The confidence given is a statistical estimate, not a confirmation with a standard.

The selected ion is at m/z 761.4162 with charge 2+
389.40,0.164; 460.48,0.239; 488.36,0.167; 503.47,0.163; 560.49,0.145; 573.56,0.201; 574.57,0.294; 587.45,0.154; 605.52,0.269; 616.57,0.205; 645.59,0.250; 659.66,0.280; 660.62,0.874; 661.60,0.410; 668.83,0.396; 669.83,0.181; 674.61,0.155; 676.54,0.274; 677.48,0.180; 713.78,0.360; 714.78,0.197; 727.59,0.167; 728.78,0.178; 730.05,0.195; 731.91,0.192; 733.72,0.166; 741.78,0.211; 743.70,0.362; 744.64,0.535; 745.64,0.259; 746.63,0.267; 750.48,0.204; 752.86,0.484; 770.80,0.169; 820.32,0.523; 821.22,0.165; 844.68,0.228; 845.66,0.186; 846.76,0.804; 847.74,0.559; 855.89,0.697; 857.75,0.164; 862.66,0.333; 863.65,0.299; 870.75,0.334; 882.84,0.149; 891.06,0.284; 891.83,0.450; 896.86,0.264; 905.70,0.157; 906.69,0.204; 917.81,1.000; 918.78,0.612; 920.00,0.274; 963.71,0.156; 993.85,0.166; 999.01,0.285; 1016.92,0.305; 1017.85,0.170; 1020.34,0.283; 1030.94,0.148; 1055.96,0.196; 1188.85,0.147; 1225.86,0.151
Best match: VSFGDVASVSIATIR - high
Modified residues: none; Elemental formula: C67H112N18O22; Mass error: -1.3 ppm; Share of listed intensity explained: 42%; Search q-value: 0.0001; Precursor neutral mass: 1520.818 Da
Identified fragments: [(389.40, "y3"), (460.48, "y4"), (488.36, "b5-H2O"), (573.56, "y5"), (587.45, "b6-H2O"), (605.52, "b6"), (660.62, "y6"), (661.60, "y6 isotope"), (668.83, "y13 2+"), (676.54, "b7"), (752.86, "precursor-H2O 2+"), (844.68, "b9-H2O"), (846.76, "y8"), (847.74, "y8 isotope"), (862.66, "b9"), (917.81, "y9"), (918.78, "y9 isotope"), (1016.92, "y10"), (1017.85, "y10 isotope"), (1188.85, "y12")]

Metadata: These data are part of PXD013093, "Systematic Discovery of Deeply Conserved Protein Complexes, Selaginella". The origin of the sample is Selaginella moellendorffii. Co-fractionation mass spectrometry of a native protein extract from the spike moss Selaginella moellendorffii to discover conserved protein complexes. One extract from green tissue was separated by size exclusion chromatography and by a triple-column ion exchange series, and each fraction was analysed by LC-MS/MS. Conditions of this sample: run type: fraction series; material: green tissue; extract: native protein extract, size exclusion chromatography; fraction: SEC fraction 20. Digestion of the proteins employed trypsin. The measurements were made on Orbitrap Fusion Lumos. MS2 resolution: low (0.5 m/z tolerance).